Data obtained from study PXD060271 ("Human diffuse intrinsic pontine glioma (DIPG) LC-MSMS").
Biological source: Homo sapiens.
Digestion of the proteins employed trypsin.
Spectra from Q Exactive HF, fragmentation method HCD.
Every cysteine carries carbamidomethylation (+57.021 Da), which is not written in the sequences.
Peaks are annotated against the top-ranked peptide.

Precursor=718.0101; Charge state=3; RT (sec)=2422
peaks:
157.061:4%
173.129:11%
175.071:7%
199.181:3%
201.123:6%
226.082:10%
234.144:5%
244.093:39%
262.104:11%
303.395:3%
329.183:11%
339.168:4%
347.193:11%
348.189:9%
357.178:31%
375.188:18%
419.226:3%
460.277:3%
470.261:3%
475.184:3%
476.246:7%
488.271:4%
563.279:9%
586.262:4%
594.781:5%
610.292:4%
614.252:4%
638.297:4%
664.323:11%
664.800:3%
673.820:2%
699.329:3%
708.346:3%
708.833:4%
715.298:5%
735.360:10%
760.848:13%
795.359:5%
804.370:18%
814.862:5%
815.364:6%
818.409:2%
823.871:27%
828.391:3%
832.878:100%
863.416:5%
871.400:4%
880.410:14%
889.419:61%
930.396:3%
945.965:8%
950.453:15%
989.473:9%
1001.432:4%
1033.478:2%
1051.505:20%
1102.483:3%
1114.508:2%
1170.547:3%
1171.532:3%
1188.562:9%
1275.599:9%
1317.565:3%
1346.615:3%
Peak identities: y2 234.14; y3 348.19; y4 419.23; y5 476.25; y6 563.28; y7 664.32; y8 735.36; y9 863.42; y10 950.45; y11 1051.51; y12 1188.56; y12++ 594.78; y13 1275.60; y13++ 638.30; y14 1346.62; y14++ 673.82; y16++ 760.85; y17++ 804.37; y18++ 832.88; y19++ 889.42; y20++ 945.97; y21++ 989.47; b2 175.07; b3 262.10; b4 375.19; b5 488.27; b17++ 795.36; y11-H2O 1033.48; y12-H2O 1170.55; y12-NH3 1171.53; y12-NH3++ 586.26; y14-H2O++ 664.80; y15-NH3++ 708.83; y18-H2O++ 823.87; y19-H2O++ 880.41; b2-H2O 157.06; b3-H2O 244.09; b4-H2O 357.18; b5-H2O 470.26; a4 347.19; a5 460.28; SI-CO internal 173.13; SI internal 201.12
Match: SSSIIGSSSASHTSQATSGANSK, confident
Mass error: +2.1 ppm; Intensity explained: 87%; From protein: RecQ-like DNA helicase BLM (BLM, P54132); Residues: 1373-1395; Measured neutral mass: 2151.008 Da